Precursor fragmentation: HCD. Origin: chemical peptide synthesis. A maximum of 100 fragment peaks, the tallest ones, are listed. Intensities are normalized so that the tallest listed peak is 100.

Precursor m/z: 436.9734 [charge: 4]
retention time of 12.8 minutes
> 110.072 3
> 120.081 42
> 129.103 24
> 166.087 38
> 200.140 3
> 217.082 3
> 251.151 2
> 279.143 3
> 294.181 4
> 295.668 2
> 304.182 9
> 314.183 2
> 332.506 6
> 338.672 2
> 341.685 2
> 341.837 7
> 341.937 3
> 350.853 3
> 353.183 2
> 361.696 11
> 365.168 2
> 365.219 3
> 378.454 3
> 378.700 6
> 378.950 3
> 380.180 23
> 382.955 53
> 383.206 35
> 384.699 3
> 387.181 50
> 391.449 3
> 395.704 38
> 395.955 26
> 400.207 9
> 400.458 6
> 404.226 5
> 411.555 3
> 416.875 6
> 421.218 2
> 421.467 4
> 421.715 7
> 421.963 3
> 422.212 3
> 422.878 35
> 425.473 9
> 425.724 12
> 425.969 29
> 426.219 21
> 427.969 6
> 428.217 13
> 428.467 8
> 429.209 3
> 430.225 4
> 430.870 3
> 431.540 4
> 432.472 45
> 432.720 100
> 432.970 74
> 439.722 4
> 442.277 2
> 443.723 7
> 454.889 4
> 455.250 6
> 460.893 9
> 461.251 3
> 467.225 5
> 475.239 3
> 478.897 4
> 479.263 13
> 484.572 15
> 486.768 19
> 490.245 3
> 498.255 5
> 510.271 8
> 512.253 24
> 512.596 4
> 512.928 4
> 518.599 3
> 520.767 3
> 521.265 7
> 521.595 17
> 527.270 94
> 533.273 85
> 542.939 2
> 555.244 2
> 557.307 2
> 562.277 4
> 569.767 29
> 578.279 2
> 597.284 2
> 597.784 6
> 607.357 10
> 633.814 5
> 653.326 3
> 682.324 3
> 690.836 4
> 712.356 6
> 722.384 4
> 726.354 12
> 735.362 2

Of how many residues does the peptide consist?
A total of 14 residues.

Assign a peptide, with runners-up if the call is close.
TDRREDIHDKNAKF (0.99)

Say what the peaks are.
imm. H: 110.072
imm. F: 120.081
y1: 166.087
internal-AK: 200.140
b2: 217.082
internal-IH: 251.151
y2: 294.181
y5-17^2+: 295.668
y5^2+: 304.182
internal-KNA: 314.183
b8^3+: 341.837
y6-17^2+: 353.183
y6^2+: 361.696
y3: 365.219
b9^3+: 380.180
y12^4+: 382.955
y12^4+ M+1: 383.206
b6^2+: 387.181
y7-18^2+: 421.218
y7-17^2+: 421.715
b10^3+: 422.878
internal-DKNA: 429.209
y7^2+: 430.225
parent-18^4+: 432.472
parent-17^4+: 432.720
parent-17^4+ M+1: 432.970
internal-KNAK: 442.277
b7^2+: 443.723
b11^3+: 460.893
y4-18: 461.251
y4: 479.263
b12^3+: 484.572
y8^2+: 486.768
y12^3+: 510.271
b8^2+: 512.253
b13^3+: 527.270
b9^2+: 569.767
y5: 607.357
b10^2+: 633.814
b11-17^2+: 682.324
b11^2+: 690.836
y6: 722.384
b12^2+: 726.354